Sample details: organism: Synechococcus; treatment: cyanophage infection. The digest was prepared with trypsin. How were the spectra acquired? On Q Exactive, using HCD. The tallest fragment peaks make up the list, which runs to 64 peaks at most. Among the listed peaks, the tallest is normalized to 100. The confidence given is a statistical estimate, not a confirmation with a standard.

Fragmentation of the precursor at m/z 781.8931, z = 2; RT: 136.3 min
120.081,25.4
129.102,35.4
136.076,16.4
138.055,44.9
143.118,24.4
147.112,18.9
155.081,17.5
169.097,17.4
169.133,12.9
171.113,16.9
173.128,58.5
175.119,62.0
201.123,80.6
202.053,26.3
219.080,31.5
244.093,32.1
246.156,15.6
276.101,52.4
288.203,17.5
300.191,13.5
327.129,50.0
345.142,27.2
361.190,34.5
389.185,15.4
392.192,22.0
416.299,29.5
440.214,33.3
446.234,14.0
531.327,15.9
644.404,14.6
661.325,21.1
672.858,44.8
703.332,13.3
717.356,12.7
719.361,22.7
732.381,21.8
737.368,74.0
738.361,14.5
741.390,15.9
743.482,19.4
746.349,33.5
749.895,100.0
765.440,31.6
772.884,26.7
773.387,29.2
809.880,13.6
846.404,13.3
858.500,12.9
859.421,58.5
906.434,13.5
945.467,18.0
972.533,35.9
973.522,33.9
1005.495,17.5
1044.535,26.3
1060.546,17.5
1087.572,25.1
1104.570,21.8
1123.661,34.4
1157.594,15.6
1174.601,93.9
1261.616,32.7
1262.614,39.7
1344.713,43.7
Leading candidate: AM[Oxidation]GLSDNDVLDKLR
Confidence: near certain
Close rivals: none
PTMs: oxidation on M2; Theoretical neutral mass: 1561.7770 Da; Intensity explained: 39%; Bond coverage: 11 of 13; Neutral mass: 1561.772 Da; Stretches of unproven order: A1-M2, D6-N7
Ions assigned:
- b2-CH4SO, 155.08
- y1, 175.12
- b2, 219.08
- b3, 276.10
- y2, 288.20
- a4, 361.19
- b4, 389.19
- y3, 416.30
- y4, 531.33
- y5, 644.40
- y12²⁺, 672.86
- y13-H2O²⁺, 737.37
- y6, 743.48
- precursor-CH4SO²⁺, 749.90
- precursor-H2O²⁺, 772.88
- precursor-NH3²⁺, 773.39
- y7, 858.50
- y9, 1087.57
- y10, 1174.60
- y12, 1344.71